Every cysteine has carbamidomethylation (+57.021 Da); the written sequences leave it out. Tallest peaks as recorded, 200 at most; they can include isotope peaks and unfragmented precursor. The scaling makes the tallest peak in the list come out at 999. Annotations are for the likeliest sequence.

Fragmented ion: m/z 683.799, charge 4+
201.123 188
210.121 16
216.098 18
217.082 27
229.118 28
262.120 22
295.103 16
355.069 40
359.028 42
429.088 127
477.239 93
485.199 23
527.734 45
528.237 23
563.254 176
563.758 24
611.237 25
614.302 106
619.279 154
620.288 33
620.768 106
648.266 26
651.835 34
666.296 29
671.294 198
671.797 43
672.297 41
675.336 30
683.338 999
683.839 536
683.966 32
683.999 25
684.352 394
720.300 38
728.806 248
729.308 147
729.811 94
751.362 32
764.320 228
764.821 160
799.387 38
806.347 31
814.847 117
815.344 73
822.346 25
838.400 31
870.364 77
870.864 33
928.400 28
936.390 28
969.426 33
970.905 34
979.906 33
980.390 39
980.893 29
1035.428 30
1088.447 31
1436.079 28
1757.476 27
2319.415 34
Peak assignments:
ion	m/z
b2	201.123
internal-NT	216.098
internal-ES	217.082
internal-LD	229.118
y4	477.239
y9++	527.734
y9++ 13C	528.237
y10++	563.254
y10++ 13C	563.758
y5	614.302
y11++	620.768
y12++	671.294
y12++ 13C	671.797
y12++ 13C2	672.297
y13-NH3++	720.300
y13++	728.806
y13++ 13C	729.308
y13++ 13C2	729.811
y6	751.362
y14++	764.320
y14++ 13C	764.821
y15++	814.847
y15++ 13C	815.344
y7	838.400
y16-NH3++	870.364
y16-NH3++ 13C	870.864
y17++	936.390
y18-H2O++	970.905
y18++	979.906
y19-H2O++	1035.428
Match: SLLDNTESDQTADTDASESHHSTNR picked at isotope +1, 85%; else SLLDN(deam)TESDQTADTDASESHHSTNR, 5%
Mods: none
Calculated mass: 2730.1601 Da
Bond coverage: 14 of 24
Protein: RNA-binding protein FXR1 (FXR1, P51114)
Position in protein: 478-502
Stretches of unproven order: S1-L2, L3-E7, D9-Q10, S17-E18, S22-R25

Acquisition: The biological material was derived from Homo sapiens. Which fragmentation method? HCD.